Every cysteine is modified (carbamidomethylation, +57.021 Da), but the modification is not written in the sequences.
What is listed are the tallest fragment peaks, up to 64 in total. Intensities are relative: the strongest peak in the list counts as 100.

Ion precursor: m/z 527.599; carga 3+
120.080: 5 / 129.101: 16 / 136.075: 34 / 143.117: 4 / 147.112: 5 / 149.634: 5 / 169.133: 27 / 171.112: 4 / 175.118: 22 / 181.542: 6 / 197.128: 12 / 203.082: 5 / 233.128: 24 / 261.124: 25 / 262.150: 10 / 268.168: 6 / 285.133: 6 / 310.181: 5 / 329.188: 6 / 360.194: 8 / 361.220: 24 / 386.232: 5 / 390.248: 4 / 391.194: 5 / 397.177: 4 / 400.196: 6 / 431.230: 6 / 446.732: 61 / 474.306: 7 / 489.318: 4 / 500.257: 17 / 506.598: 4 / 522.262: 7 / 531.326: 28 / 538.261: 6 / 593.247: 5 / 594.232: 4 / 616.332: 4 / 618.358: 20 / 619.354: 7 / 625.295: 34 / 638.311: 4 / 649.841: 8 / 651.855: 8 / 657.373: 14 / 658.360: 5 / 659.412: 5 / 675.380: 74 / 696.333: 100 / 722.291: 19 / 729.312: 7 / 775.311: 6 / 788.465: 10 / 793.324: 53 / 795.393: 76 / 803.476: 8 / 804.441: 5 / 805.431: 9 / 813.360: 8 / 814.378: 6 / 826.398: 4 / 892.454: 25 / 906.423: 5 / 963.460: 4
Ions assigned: 175.118 is y1, 262.150 is y2, 329.188 is y7-H2O++, 361.220 is y3, 474.306 is y4, 531.326 is y5, 593.247 is b5, 618.358 is y6, 657.373 is y7-H2O, 658.360 is y7-NH3, 675.380 is y7, 722.291 is b6, 775.311 is b7-H2O, 788.465 is y8, 793.324 is b7
Leading candidate: KMM(+15.99)ADEALGSGLVSR
Match probability: 60%
Next best: KM(+15.99)MADEALGSGLVSR (40%)
Species: Homo sapiens

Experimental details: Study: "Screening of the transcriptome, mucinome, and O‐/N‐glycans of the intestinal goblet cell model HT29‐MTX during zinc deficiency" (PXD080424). The sample was taken from Homo sapiens. Proteins were proteolysed with trypsin. The peptide ions were fragmented by HCD; the mass spectrometer was Orbitrap Eclipse.